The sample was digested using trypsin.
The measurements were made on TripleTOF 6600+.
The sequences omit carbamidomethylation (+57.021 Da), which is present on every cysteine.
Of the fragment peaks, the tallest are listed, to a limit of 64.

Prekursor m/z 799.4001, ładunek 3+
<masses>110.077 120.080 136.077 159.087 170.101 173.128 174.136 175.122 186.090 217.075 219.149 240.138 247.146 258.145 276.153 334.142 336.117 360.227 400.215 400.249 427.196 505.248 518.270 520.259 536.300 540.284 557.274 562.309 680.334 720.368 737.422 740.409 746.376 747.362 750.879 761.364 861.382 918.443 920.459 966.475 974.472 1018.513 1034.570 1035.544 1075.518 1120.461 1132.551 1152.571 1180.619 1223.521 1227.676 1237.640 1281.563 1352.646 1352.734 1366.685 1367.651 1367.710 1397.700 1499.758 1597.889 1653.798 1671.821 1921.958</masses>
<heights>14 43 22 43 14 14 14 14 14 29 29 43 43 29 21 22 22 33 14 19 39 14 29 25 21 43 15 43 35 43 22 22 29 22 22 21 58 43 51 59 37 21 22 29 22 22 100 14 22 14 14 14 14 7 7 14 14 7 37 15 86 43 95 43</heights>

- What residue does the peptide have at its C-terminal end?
  That is lysine (K).

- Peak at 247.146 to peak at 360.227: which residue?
  That is a gap of 113.081, so it matches leucine or isoleucine (L/I) (residue mass 113.084).

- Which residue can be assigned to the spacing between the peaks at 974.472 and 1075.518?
  Gap 101.046: threonine (T), residue mass 101.048.

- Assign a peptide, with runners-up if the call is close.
  VFIMAYPGSGQLGTIDDLNQEK (0.99)

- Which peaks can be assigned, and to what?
  y2 276.153, y6 746.376, y7 861.382, y8 974.472, y9 1075.518, y10 1132.551, y16 1671.821, b2 247.146, b3 360.227, b5 562.309, b9 966.475, y2-H2O 258.145, y14-H2O 1499.758, y16-H2O 1653.798, a2 219.149, int. PGSGQ 427.196, F immonium 120.080, Y immonium 136.077

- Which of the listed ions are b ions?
  b2, b3, b5 and b9.

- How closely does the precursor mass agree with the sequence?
  We calculate m/z 799.3983, so the error is +2.3 ppm.

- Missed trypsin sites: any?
  No.